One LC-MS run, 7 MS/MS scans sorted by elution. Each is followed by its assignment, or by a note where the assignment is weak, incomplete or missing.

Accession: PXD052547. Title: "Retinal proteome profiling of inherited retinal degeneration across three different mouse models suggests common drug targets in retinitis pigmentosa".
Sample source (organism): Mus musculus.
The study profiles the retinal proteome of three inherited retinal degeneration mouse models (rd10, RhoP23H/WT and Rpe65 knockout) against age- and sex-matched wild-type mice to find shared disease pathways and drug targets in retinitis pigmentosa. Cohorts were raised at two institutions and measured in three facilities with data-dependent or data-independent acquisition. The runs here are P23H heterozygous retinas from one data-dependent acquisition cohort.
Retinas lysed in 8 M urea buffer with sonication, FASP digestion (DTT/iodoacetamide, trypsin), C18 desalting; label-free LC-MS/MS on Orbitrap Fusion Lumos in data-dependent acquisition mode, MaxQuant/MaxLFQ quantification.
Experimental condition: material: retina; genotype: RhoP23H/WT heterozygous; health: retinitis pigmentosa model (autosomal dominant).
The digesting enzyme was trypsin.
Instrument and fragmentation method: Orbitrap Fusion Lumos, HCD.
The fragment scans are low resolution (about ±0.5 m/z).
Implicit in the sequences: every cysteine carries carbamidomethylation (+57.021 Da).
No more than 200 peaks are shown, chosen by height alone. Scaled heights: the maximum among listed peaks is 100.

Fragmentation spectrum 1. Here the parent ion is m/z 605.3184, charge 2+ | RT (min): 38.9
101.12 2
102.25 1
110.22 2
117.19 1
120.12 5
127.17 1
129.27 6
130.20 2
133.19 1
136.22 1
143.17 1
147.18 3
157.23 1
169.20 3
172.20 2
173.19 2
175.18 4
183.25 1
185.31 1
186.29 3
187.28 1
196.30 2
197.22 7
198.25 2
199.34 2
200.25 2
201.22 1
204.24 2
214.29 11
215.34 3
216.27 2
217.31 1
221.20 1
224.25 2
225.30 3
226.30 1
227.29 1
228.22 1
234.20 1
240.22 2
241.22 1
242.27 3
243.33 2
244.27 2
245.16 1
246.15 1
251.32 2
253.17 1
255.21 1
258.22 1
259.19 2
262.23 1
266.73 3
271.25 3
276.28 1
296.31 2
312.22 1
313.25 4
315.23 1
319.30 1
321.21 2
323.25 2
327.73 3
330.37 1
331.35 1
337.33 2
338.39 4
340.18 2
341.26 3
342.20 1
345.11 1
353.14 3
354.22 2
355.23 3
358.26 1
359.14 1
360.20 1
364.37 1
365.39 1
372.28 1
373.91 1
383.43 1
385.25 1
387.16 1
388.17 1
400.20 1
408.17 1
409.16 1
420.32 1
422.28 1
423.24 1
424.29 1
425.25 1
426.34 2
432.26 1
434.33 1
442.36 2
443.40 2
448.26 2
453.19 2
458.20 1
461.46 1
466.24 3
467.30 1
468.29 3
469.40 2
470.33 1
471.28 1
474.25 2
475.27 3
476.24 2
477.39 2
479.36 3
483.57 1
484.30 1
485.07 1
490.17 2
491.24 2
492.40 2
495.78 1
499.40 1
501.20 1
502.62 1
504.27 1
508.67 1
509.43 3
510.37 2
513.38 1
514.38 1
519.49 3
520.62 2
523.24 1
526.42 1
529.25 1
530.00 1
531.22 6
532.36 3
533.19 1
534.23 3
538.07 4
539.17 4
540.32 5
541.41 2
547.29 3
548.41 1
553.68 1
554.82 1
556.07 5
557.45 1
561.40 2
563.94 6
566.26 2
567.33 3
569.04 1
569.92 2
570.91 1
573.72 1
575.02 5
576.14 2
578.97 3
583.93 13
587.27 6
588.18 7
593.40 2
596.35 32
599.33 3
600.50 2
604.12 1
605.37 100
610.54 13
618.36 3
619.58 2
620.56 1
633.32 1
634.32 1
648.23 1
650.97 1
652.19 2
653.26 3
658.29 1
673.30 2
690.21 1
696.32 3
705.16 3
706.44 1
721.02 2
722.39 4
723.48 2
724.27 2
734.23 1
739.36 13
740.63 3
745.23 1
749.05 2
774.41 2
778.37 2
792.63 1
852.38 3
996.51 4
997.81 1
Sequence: VNGSLETK(carb)YR
Est. probability: 0.90
Fragment assignments: 596.35: parent-H2O++, 610.54: y4, 739.36: y5, 214.29: b2, 197.22: b2-NH3, 556.07: y9++, 175.18: y1, 996.51: y8, 338.39: y2, 271.25: b3, 186.29: a2, 852.38: y6, 509.43: y3, 341.26: b4-NH3, 358.26: b4, 136.22: immonium Y

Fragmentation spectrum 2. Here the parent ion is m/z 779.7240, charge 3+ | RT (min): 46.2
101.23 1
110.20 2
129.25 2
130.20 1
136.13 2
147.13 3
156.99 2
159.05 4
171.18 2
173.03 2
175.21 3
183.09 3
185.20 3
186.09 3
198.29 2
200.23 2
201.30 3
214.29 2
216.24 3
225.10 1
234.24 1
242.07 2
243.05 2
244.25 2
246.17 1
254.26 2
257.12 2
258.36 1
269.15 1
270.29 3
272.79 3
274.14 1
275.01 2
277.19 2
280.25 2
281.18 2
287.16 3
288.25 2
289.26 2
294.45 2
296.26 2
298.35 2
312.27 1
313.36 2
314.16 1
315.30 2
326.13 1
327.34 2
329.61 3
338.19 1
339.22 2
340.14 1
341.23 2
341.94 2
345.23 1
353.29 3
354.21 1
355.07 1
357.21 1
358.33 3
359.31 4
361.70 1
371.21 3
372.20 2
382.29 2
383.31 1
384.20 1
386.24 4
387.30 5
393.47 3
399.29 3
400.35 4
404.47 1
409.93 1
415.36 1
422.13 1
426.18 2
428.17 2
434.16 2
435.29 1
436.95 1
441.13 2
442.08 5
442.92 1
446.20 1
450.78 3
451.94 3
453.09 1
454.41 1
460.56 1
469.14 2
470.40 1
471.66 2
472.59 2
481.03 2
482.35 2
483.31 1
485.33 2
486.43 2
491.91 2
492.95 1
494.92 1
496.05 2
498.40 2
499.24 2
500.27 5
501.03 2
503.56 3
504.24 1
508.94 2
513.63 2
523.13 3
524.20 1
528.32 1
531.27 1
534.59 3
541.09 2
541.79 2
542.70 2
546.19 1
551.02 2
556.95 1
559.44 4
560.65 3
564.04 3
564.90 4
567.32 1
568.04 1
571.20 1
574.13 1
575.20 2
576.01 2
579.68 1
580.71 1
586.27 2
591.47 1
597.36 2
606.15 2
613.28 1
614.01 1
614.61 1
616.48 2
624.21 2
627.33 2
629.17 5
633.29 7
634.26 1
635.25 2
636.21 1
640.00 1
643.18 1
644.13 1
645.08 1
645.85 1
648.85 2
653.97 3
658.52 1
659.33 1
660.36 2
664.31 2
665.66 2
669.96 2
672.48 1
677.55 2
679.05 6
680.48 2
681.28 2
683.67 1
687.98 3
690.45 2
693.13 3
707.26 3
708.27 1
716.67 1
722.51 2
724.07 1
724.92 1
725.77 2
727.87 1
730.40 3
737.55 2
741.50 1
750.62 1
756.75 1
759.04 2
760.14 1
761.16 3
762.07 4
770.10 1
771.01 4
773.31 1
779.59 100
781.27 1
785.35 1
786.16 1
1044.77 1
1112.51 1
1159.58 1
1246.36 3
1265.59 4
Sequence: LSASEALGSAALPSHSSAISQHSK with an M+1 precursor
Est. probability: 0.60
Fragment assignments: 633.29: y12++, 559.44: b6, 1265.59: y12, 359.31: b4, 201.30: b2, 371.21: y3, 147.13: y1, 761.16: y15++, 129.25: y1-H2O, 725.77: y14++, 586.27: y5, 110.20: immonium H, 234.24: y2, 672.48: b7

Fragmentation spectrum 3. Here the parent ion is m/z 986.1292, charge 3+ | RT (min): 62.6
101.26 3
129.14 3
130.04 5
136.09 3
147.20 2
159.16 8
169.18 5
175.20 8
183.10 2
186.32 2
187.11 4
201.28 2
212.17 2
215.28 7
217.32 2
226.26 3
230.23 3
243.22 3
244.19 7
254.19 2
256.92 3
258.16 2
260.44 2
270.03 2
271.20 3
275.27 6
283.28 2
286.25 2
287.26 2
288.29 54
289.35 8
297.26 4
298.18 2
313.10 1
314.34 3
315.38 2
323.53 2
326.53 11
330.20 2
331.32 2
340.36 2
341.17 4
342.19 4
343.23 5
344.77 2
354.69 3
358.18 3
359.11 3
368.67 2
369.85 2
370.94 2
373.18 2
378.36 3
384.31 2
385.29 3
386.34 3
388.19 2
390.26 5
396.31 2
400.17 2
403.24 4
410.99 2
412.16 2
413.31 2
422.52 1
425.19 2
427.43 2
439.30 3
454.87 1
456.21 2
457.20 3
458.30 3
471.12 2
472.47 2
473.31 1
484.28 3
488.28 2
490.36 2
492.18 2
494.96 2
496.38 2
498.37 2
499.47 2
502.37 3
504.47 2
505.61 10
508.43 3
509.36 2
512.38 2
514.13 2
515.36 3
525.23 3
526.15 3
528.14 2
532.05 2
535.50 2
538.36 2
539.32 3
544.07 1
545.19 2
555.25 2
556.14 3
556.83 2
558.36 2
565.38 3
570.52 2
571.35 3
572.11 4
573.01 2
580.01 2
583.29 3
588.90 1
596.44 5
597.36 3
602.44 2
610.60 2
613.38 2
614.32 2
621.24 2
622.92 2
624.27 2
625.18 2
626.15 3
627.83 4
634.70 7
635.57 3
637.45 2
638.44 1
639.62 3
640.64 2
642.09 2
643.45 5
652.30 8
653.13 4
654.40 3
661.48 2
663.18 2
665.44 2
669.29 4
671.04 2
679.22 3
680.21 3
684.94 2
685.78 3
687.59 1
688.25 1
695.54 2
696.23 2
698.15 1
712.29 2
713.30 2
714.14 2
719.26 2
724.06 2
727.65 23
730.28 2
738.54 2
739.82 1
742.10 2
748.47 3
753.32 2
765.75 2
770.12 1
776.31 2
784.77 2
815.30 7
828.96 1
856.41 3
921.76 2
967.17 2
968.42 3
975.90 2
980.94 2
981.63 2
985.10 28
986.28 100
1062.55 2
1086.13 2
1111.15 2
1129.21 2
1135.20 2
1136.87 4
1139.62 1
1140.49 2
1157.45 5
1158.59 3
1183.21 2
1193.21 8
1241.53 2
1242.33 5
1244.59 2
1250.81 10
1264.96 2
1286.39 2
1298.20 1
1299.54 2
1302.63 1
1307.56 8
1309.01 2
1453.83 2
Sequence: VDQNDNTSLQWSNPAQQ(deam)TLYFDDKK
Est. probability: 0.40
Could also be: VDQNDNTSLQWSN(deam)PAQQTLYFDDKK - 0.30; VDQNDNTSLQWSNPAQ(deam)QTLYFDDKK - 0.15; VDQNDNTSLQ(deam)WSNPAQQTLYFDDKK - 0.10
Fragment assignments (first sequence): 727.65: y12++, 505.61: y4, 1250.81: y21++, 1307.56: y22++, 1193.21: y20++, 159.16: immonium W, 652.30: y5, 815.30: y6, 215.28: b2, 275.27: y2, 390.26: y3, 343.23: b3, 130.04: y1-NH3, 653.13: y5 isotope, 457.20: b4, 136.09: immonium Y, 147.20: y1

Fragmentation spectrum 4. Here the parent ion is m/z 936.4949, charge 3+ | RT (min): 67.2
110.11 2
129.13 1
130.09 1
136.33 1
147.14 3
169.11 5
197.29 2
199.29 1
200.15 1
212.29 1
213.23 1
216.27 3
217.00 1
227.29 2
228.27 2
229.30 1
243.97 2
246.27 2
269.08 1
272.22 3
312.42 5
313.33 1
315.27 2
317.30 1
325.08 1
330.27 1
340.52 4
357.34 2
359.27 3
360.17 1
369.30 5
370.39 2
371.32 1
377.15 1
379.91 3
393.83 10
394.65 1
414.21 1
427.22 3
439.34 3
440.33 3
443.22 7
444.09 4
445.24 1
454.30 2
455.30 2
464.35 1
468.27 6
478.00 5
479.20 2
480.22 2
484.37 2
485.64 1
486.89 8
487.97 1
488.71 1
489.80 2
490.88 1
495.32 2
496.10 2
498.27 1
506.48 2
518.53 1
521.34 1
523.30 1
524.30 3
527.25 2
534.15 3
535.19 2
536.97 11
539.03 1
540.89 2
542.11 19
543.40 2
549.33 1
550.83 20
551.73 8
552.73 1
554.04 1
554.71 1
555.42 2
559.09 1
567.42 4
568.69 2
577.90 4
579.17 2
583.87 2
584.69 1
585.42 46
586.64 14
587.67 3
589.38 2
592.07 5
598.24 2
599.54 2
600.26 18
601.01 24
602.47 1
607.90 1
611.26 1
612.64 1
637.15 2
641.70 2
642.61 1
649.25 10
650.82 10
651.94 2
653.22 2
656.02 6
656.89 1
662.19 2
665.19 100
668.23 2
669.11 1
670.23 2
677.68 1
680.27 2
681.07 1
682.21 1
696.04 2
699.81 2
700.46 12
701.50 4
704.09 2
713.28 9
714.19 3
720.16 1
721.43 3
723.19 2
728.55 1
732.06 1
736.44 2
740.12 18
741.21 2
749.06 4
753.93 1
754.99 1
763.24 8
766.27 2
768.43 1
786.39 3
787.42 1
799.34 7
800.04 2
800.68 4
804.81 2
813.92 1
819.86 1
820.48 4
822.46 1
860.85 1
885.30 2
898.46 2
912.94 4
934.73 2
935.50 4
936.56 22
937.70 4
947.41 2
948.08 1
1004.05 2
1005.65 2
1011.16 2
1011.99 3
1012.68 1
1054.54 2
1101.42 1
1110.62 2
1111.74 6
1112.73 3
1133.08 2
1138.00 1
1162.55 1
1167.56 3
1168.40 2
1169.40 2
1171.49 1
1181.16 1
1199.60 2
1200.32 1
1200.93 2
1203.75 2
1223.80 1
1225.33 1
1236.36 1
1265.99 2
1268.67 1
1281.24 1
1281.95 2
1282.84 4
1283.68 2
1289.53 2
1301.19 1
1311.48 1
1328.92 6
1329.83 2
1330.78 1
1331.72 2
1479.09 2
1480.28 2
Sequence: RDYVDHVSQVEPVDGVVLVDPELVK with an M+1 precursor
Est. probability: 0.90
Fragment assignments: 665.19: b11++, 585.42: y5, 550.83: b9++, 740.12: y14++, 600.26: b10++, 700.46: y6, 649.25: b5, 393.83: b6++, 713.28: b12++, 1111.74: b20++, 820.48: b14++, 567.42: y5-H2O, 1282.84: y12, 701.50: y6 isotope, 272.22: b2, 786.39: b6, 359.27: y3, 147.14: y1, 110.11: immonium H, 1011.16: y19++, 246.27: y2, 1479.09: y14, 1283.68: y12 isotope, 1199.60: b10, 1480.28: y14 isotope, 787.42: b6 isotope

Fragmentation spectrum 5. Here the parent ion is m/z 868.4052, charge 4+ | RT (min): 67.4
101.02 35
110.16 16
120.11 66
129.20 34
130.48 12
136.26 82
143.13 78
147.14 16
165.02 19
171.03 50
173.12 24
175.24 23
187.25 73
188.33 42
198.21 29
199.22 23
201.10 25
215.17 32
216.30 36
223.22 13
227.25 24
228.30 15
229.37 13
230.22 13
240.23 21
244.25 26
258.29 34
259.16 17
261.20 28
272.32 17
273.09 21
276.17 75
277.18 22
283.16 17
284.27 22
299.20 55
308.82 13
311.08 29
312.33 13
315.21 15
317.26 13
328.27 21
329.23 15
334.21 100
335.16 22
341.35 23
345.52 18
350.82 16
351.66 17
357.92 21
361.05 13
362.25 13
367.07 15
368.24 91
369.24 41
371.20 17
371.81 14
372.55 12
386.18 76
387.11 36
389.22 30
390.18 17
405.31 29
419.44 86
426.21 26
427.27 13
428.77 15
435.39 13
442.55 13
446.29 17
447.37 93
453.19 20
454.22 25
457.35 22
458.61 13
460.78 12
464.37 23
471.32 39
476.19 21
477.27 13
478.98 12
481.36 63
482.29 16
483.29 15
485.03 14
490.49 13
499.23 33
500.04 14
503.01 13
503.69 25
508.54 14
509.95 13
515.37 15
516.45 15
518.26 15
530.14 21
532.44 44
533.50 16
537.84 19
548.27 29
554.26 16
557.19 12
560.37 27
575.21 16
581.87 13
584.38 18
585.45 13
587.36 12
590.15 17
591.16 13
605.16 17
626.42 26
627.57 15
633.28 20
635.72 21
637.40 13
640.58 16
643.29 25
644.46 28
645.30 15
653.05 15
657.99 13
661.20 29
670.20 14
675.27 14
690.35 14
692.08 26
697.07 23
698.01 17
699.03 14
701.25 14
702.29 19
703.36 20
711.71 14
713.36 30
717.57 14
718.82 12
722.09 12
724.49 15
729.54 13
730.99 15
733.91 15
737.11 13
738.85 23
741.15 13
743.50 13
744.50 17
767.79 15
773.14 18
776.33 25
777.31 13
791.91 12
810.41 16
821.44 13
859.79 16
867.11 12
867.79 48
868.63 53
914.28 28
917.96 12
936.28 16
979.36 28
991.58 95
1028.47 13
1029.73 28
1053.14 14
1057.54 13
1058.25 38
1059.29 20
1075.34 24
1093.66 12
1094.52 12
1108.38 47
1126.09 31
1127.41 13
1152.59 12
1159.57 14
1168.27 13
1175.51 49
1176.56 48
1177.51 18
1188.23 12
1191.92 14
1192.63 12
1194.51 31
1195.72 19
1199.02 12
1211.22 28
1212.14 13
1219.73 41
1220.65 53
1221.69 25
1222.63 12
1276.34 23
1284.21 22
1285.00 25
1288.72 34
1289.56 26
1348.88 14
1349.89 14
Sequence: GLQSIFQ(deam)EQGMTESVHTWQDHGYLATYTNK
Est. probability: 0.40
Could also be: GLQSIFQEQGMTESVHTWQDHGYLATYTNK with an M+1 precursor - 0.25; GLQSIFQEQ(deam)GMTESVHTWQDHGYLATYTNK - 0.25; GLQSIFQEQGMTESVHTWQ(deam)DHGYLATYTNK - 0.05
Fragment assignments (first sequence): 991.58: y25+++, 368.24: b4-H2O, 136.26: immonium Y, 143.13: a2, 386.18: b4, 120.11: immonium F, 299.20: b3, 171.03: b2, 1058.25: y27+++, 129.20: y1-H2O, 499.23: b5, 1126.09: y19++, 261.20: y2, 626.42: y5, 1284.21: y22++, 810.41: y7, 147.14: y1, 110.16: immonium H, 1348.88: y23++, 500.04: b5 isotope, 1152.59: b20++, 917.96: y15++

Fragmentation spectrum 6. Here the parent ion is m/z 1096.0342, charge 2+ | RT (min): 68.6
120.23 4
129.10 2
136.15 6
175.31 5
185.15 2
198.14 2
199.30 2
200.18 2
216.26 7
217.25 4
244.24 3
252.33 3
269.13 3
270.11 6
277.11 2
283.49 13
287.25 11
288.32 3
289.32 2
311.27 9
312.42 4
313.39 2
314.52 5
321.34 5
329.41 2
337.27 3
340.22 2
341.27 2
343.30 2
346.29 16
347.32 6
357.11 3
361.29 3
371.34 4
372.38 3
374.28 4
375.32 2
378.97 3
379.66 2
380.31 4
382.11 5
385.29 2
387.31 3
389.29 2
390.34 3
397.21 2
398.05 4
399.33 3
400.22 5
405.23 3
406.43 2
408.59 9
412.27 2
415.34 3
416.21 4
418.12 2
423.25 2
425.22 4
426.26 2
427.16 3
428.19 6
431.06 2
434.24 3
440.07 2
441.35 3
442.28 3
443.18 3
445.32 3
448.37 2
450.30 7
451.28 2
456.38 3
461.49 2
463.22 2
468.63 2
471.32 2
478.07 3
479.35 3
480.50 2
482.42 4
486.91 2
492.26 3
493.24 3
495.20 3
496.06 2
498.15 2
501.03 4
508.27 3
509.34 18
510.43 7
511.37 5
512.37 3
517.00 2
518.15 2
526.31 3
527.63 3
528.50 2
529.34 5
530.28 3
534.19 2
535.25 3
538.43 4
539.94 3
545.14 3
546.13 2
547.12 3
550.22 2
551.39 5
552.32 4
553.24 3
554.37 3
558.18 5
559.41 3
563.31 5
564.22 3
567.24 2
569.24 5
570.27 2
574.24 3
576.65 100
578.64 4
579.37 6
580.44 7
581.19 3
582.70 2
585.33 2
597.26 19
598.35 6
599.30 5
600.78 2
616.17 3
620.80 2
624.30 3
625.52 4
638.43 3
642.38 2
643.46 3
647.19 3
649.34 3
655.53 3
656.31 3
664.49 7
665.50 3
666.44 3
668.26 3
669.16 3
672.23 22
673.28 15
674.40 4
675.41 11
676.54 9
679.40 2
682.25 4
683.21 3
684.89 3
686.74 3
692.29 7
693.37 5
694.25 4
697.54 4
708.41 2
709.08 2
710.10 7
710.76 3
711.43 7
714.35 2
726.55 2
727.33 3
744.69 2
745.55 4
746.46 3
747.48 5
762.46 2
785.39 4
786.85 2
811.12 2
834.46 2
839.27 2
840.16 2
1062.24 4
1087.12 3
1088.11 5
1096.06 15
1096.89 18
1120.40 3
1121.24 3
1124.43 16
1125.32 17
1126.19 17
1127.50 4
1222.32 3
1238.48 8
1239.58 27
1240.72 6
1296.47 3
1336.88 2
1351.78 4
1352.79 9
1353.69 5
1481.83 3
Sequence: FYSQAIELNPGN(deam)AIYYGNR
Est. probability: 0.55
Could also be: FYSQAIELN(deam)PGNAIYYGNR - 0.15; FYSQAIELNPGNAIYYGN(deam)R - 0.10; FYSQAIELNPGNAIYYGNR with an M+1 precursor - 0.10
Fragment assignments (first sequence): 1239.58: y11, 672.23: y5, 597.26: b5, 509.34: y4 or b4-NH3, 1125.32: y10, 346.29: y3, 1352.79: y12, 311.27: b2, 598.35: b5 isotope, 1240.72: y11 isotope, 136.15: immonium Y, 579.37: b5-H2O, 1353.69: y12 isotope, 785.39: y6, 1481.83: y13, 526.31: b4, 508.27: b4-H2O

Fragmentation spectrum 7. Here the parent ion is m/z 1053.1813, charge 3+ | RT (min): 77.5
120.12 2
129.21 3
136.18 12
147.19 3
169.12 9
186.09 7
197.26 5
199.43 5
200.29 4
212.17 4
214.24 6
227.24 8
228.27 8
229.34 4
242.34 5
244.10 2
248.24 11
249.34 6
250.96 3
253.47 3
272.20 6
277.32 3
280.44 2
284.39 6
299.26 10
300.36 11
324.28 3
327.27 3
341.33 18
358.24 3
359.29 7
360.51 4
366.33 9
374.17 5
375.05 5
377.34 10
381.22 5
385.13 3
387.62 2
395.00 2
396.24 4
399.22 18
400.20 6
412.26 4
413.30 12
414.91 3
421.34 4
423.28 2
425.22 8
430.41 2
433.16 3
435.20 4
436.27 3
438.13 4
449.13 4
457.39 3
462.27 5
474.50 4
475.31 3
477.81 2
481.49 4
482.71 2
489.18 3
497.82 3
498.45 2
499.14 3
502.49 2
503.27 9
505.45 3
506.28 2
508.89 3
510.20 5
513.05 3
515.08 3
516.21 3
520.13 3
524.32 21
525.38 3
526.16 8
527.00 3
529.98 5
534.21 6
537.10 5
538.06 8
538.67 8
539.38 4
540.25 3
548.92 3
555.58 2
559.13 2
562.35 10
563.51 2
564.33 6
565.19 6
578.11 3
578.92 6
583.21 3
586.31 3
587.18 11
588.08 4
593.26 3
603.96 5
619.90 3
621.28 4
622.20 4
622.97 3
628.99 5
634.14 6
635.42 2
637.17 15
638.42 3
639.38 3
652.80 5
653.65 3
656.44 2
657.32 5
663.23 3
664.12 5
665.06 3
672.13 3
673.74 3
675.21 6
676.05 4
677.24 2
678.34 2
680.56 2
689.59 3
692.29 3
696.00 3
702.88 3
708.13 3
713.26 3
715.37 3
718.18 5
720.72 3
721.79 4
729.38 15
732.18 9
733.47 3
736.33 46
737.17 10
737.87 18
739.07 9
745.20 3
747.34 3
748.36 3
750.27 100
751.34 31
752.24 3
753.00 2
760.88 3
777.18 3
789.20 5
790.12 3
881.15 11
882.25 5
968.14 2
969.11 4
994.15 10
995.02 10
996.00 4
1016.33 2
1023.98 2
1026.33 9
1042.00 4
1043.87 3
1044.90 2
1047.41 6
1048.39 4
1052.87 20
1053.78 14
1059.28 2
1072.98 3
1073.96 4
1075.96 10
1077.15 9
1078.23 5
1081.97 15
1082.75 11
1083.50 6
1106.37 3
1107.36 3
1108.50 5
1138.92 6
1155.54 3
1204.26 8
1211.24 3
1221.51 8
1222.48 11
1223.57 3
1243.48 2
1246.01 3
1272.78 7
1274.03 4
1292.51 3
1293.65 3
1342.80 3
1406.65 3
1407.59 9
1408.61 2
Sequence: VVLHDGDPNEPVSDYINANIIMPEFETK with an M+1 precursor
Est. probability: 0.45
Could also be: VVLHDGDPNEPVSDYIN(deam)ANIIMPEFETK - 0.20; VVLHDGDPNEPVSDYINAN(deam)IIMPEFETK - 0.15
Fragment assignments (first sequence): 750.27: y6, 736.33: b7, 751.34: y6 isotope, 524.32: y4, 737.87: b14++, 1081.97: b20++, 637.17: b12++, 136.18: immonium Y, 248.24: y2, 587.18: b11++, 737.17: b7 isotope, 377.34: y3, 564.33: b5, 621.28: b6, 1406.65: y12, 147.19: y1, 525.38: y4 isotope, 120.12: immonium F